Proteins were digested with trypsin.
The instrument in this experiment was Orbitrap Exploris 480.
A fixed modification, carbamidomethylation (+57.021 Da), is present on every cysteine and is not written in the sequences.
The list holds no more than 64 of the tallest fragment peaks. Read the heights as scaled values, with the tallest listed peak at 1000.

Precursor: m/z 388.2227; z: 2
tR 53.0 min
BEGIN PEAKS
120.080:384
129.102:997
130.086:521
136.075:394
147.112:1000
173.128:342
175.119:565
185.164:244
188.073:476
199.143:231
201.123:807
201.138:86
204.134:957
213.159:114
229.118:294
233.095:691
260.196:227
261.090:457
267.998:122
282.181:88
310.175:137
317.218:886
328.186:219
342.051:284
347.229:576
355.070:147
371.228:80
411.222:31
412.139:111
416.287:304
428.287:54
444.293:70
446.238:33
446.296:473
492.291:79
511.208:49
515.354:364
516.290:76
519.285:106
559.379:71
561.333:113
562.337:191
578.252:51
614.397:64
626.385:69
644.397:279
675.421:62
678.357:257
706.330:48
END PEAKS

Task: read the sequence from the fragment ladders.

Precursor m/z = 388.2227, charge = 2+, neutral mass = 774.431 Da.

From the C-terminus, the y series, with water plus one proton (19.018) as its origin:
y1 147.112: +128.094 = K
y2 204.134: +57.022 = G
y3 317.218: +113.084 = L/I
y4 416.287: +99.069 = V
y5 515.354: +99.067 = V
y6 644.397: +129.043 = E
The last y ion falls 131.04 short of MH+, which corresponds to M

Spectrum assigned to MEVVLGK (calc. 774.431 Da). The steps do not tell L from I, so the letters chosen there are not shown by the ladders.

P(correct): 0.99
Annotated peaks:
147.112,y1
204.134,y2
317.218,y3
416.287,y4
515.354,y5
644.397,y6
261.090,b2
129.102,y1-H2O
130.086,y1-NH3
626.385,y6-H2O
233.095,a2
310.175,int EVV-H2O
328.186,int EVV